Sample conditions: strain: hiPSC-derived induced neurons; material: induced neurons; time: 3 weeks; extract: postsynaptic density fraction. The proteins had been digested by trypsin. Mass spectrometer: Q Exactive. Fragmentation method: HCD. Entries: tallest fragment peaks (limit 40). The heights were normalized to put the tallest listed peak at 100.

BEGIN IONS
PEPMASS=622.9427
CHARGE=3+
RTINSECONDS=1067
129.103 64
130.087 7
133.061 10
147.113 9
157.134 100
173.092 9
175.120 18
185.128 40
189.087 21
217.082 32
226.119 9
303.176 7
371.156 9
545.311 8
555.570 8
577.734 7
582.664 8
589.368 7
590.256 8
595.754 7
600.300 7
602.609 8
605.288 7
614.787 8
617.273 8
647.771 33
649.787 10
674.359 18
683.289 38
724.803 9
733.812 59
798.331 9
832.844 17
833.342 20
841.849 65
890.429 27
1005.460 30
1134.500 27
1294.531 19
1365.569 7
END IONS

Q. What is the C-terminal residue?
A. It is arginine (R).

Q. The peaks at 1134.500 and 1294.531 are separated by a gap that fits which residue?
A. Here the gap is 160.031, a match for cysteine (C) with carbamidomethylation with its residue mass of 160.031.

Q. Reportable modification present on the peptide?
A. Yes. Modification list: carbamidomethylation on C7.

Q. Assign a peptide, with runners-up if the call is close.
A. ALSETAC(cam)EDSEENKQR
Estimated confidence: 99%

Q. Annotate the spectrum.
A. 175.120 y1 | 303.176 y2 | 545.311 y4 | 674.359 y5 | 890.429 y7 | 1005.460 y8 | 1134.500 y9 | 1294.531 y10 | 647.771 y10^2 | 1365.569 y11 | 683.289 y11^2 | 733.812 y12^2 | 798.331 y13^2 | 841.849 y14^2 | 185.128 b2 | 724.803 y12-H2O^2 | 832.844 y14-H2O^2 | 833.342 y14-NH3^2 | 157.134 a2 | 617.273 precursor-NH3^3 | 173.092 TA internal | 189.087 SE-CO internal | 217.082 SE internal

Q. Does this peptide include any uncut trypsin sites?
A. 1 left uncut: after K14.

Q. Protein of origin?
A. Volume-regulated anion channel subunit LRRC8D (LRRC8D, Q7L1W4, Homo sapiens), residues 212 to 227; number of other genes with the same peptide: 1.